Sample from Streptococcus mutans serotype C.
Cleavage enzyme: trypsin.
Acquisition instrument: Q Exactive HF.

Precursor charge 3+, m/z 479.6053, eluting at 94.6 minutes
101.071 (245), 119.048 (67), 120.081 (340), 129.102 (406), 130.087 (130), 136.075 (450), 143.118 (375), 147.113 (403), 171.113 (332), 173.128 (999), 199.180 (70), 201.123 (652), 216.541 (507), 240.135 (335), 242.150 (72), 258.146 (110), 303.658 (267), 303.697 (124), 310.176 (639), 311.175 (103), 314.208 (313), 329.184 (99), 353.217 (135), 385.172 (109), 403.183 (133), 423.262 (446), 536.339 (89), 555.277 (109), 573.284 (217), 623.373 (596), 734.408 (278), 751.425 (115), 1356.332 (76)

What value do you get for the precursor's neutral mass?
Take the m/z, subtract 1.00728, multiply what remains by 3, and you get 1435.794 Da.

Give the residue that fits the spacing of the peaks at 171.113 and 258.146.
The two peaks differ by 87.033; this matches serine (S), residue mass 87.032.

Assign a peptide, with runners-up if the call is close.
VASISDLQSILYK
Estimated probability: 99%
Other candidates: none in contention

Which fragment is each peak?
[(173.128, "internal-SI-CO"), (201.123, "internal-SI"), (310.176, "y2"), (623.373, "y5"), (136.075, "imm Y"), (423.262, "y3"), (129.102, "y1-H2O"), (147.113, "y1"), (143.118, "a2"), (240.135, "b3-H2O"), (171.113, "b2"), (314.208, "internal-SIL"), (734.408, "y6-NH3"), (101.071, "imm Q"), (573.284, "b6"), (353.217, "b4-H2O"), (403.183, "internal-SISD"), (130.087, "y1-NH3"), (751.425, "y6"), (258.146, "b3"), (555.277, "b6-H2O"), (329.184, "internal-LQS"), (536.339, "y4"), (242.150, "internal-LQ")]

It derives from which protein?
Trypsin-like peptidase domain-containing protein (IGS65_007600, A0AAX1K1I7), residues 357 to 369.

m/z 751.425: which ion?
At m/z 751.425 the ion is y6, which denotes the last 6 residues (QSILYK), charge 1+.

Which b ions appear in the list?
b2, b3 and b6.